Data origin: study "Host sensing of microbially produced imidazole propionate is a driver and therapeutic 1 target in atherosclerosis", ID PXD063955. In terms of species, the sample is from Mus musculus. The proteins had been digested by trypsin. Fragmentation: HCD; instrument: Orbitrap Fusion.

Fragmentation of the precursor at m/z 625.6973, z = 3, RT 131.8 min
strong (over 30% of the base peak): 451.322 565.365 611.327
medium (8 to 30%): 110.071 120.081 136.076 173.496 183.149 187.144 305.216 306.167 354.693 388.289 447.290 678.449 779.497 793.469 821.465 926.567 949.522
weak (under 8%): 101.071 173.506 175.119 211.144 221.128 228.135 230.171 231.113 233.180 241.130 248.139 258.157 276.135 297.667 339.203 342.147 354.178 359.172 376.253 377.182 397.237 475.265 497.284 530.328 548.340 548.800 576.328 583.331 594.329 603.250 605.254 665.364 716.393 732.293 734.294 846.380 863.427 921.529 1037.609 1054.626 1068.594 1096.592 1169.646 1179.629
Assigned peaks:
451.322,y1
565.365,y2
678.449,y3
779.497,y4
926.567,y5
1054.626,y6
258.157,b2
497.284,b5
611.327,b6
306.167,b6++
354.693,b7++
821.465,b8
949.522,b9
475.265,b9++
1096.592,b10
548.800,b10++
548.340,y2-NH3
241.130,b2-NH3
1179.629,b11-H2O
583.331,a6
793.469,a8
921.529,a9
1068.594,a10
183.149,internal-PI-CO
211.144,internal-PI
228.135,internal-LN
248.139,internal-QF-CO
276.135,internal-QF
339.203,internal-PIQ
354.178,internal-PAAN
359.172,internal-QFT-H2O
377.182,internal-QFT
101.071,imm. Q
120.081,imm. F
305.216,whole tag
Peptide call: TRPAANPIQFTLNK(tmtpro)
Confidence: 99%
Modified residues: a TMTpro tag on K14
Formula: C78[13C]7H140N22[15N]2O23
Taxon: Mus musculus
Observed mass: 1874.070 Da
Residues the ladder does not order: T1-R2, P3-A5